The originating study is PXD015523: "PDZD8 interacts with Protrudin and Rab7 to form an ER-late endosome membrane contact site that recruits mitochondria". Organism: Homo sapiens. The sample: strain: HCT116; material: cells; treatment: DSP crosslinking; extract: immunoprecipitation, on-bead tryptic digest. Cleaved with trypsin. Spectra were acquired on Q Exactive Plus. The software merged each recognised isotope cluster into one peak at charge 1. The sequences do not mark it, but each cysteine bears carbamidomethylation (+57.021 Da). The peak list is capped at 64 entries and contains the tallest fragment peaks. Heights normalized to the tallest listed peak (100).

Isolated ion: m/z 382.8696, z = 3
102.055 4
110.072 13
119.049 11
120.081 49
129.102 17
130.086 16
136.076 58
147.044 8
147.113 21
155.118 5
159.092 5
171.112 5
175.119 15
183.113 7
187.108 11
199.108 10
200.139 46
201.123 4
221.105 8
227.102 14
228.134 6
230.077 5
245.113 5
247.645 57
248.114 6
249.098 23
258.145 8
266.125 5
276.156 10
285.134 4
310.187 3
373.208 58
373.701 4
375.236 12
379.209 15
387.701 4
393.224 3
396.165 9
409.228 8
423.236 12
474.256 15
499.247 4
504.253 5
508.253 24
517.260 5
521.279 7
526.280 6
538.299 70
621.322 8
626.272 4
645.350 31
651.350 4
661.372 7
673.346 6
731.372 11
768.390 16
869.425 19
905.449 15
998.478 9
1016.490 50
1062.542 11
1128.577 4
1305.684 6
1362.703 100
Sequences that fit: {"LQHFFTPEK": "99%"}
PTMs: none
Molecular formula: C55H79N13O14
Precursor mass error: +0.0 ppm
Intensity explained: 39%
Protein's organism: Homo sapiens
Fragment matches: y3 = 373.208; y8-NH3 = 1016.490; imm(F) = 120.081; a5 = 645.350; y8-H2O++ = 508.253; y1 = 147.113; y1-H2O = 129.102; y6 = 768.390; y1-NH3 = 130.086; y7 = 905.449; y4 = 474.256; b3 = 379.209; imm(H) = 110.072; y3++ = 187.108; y2 = 276.156; y2-H2O = 258.145; y5 = 621.322; b5 = 673.346; b4 = 526.280; y8++ = 517.260; b6++ = 387.701; imm(E) = 102.055